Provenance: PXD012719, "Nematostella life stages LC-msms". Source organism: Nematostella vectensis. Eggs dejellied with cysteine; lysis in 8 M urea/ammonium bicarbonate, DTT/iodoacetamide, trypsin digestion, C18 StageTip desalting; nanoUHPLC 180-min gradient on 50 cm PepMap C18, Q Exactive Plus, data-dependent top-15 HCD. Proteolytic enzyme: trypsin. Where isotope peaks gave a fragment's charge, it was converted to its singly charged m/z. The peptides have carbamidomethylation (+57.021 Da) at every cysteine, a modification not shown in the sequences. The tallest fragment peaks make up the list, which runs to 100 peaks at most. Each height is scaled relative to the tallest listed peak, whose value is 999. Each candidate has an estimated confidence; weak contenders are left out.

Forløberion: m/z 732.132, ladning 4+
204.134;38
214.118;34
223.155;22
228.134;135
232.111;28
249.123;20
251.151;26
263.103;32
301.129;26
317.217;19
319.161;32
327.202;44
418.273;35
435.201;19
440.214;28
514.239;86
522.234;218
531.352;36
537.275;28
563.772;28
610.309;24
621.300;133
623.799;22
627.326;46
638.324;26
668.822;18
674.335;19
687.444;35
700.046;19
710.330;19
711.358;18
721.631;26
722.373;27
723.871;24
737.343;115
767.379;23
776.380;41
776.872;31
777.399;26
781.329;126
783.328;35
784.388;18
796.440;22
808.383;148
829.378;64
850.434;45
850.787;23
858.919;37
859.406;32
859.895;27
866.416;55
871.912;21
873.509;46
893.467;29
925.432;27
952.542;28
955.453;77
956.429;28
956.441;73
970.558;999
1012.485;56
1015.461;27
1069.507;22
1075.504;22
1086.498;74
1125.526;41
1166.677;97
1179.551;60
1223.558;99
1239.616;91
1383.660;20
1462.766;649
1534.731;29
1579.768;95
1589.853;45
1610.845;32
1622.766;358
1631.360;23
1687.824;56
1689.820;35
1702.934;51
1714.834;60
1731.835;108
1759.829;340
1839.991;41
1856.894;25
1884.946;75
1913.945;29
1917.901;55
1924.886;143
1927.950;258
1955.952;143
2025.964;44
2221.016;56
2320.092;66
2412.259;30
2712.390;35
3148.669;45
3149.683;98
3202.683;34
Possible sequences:
* [Carbamyl]-GIYHISDWAHITNAHPVPGEGVITGLK 85%
* other 15%
Modified residues: carbamylation on the N-terminus | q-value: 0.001 | Protein's organism: Nematostella vectensis | Neutral mass: 2924.499 Da
Fragment assignments:
  317.217 y3
  418.273 y4
  531.352 y5
  687.444 y7
  873.509 y9
  970.558 y10
  1166.677 y12
  1589.853 y16
  1702.934 y17
  1839.991 y18
  2412.259 y23
  850.434 y24³⁺
  2712.390 y25
  214.118 b2
  514.239 b4
  627.326 b5
  829.378 b7
  1015.461 b8
  1086.498 b9
  1223.558 b10
  668.822 b11²⁺
  776.380 b13²⁺
  1622.766 b14
  1759.829 b15
  1856.894 b16
  1955.952 b17
  952.542 y10-H2O
  871.912 b15-NH3²⁺
  1731.835 a15
  1927.950 a17
  223.155 internal HI-CO
  251.151 internal HI
  301.129 internal YH
  440.214 internal PGEGV